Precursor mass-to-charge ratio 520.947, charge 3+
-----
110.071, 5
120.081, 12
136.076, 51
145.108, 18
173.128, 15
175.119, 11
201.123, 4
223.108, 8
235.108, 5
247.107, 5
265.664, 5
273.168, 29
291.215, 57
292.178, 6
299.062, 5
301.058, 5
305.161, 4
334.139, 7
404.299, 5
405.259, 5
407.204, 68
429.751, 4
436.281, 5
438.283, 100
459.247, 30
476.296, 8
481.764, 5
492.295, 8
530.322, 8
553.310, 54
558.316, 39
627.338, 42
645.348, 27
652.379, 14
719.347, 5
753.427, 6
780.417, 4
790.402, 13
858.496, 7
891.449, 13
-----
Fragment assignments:
- 291.22: y(1)
- 438.28: y(2)
- 553.31: y(3)
- 652.38: y(4)
- 753.43: y(5)
- 273.17: b(1)
- 459.25: b(2)
- 558.32: b(3)
- 645.35: b(4)
- 627.34: b(4)-H2O
- 790.40: b(5)-H2O
- 891.45: b(6)-H2O
- 530.32: a(3)
- 173.13: internal-TV-CO
- 201.12: internal-TV
- 120.08: immonium F
- 136.08: immonium Y
- 145.11: tag ion
First choice: [iTRAQ4plex]-QWVSYTVDFK[iTRAQ4plex]
Chance of being right: 0.99
Modifications: an iTRAQ 4-plex tag on the N-terminus and an iTRAQ 4-plex tag on K10
Formula: C69[13C]6H109N15[15N]2O19
Matched intensity: 74%
Bond coverage: 9 of 9
Protein match: Sortilin (Sort1, Q6PHU5)
Location: 594-603
Observed mass: 1559.819 Da
Stretches of unproven order: none

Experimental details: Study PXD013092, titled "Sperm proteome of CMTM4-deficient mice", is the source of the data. Derived from Mus musculus. Sample conditions: material: sperm; itraq mix: Cmtm4 knockout and wild type. Proteins were subjected to digestion with trypsin. Spectrometer: Q Exactive.